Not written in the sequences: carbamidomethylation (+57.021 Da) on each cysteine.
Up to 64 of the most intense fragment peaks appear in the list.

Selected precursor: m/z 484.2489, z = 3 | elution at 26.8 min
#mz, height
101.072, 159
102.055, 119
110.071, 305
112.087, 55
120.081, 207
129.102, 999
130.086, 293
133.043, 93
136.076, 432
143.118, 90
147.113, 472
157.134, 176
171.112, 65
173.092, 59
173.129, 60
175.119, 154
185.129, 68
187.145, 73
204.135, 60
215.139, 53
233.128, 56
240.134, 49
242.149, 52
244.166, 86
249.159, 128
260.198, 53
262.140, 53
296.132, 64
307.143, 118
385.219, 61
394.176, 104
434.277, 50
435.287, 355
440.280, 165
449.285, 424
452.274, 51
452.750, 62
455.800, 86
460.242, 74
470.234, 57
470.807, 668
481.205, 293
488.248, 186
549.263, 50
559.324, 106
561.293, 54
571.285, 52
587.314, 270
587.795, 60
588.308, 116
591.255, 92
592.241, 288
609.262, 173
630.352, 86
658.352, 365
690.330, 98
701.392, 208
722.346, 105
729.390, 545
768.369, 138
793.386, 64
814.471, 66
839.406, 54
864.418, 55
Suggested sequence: RTETVAAIQSSCK (secure, 99%)
PTMs: only the fixed ones; Molecular formula: C58H103N19O22S; Share of listed intensity explained: 52%; Bonds covered: 9 of 12
Interpreted peaks: 101.072: imm Q | 102.055: imm E | 112.087: imm R-NH3 | 129.102: y1-H2O | 130.086: y1-NH3 | 133.043: imm C(cam) | 147.113: y1 | 242.149: int VAA | 296.132: y5-H2O++ | 307.143: y2 | 394.176: y3 | 470.234: b4-H2O | 481.205: y4 | 488.248: b4 | 559.324: a5 | 587.314: b5 | 591.255: y5-H2O | 592.241: y5-NH3 | 609.262: y5 | 630.352: a6 | 658.352: b6 | 701.392: a7 | 722.346: y6 | 729.390: b7 | 793.386: y7 | 864.418: y8

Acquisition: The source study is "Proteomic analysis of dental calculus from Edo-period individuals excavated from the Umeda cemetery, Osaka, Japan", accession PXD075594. The sample: organism: Homo sapiens; material: dental calculus (archaeological). The proteins were cleaved with trypsin. Instrument used: Q Exactive Plus. Fragmentation used: HCD.